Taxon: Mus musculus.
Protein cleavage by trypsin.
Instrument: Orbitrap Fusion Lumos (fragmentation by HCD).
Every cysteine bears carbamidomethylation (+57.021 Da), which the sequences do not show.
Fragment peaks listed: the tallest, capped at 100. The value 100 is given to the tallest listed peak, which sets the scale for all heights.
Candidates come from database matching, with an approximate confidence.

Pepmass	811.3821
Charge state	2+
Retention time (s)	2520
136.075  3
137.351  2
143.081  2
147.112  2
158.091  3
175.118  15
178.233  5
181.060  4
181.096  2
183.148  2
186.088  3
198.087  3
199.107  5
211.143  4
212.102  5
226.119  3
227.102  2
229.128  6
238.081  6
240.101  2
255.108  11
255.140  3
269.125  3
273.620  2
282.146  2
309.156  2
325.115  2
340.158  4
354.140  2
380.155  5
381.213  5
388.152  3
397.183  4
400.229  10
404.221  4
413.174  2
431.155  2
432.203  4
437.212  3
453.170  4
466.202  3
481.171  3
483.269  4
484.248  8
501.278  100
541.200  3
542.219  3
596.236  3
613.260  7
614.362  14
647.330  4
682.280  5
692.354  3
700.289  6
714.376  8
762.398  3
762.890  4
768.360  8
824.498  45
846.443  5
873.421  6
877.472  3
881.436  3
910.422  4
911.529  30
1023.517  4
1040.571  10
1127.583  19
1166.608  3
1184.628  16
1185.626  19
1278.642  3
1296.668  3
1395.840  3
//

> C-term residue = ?
Arginine, written R.

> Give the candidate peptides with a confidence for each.
AAS[+79.9663]QGSESPLLPTQR
ID confidence: 0.98

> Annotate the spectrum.
ion	m/z
b2	143.081
y1-NH3	158.091
y1	175.118
internal PT-H2O	181.096
internal PL-CO	183.148
internal QG	186.088
internal PT	199.107
internal PL	211.143
b3-H3PO4	212.102
b4-H3PO4	340.158
b5-H3PO4	397.183
y3	404.221
y4-H2O	483.269
y4-NH3	484.248
y4	501.278
b7-H3PO4	613.260
y5	614.362
b8-H3PO4	700.289
precursor-H3PO4^2	762.398
y7	824.498
b10-H3PO4	910.422
y8	911.529
b11-H3PO4	1023.517
y9	1040.571
y11-H2O	1166.608
y11	1184.628
y11 M+1	1185.626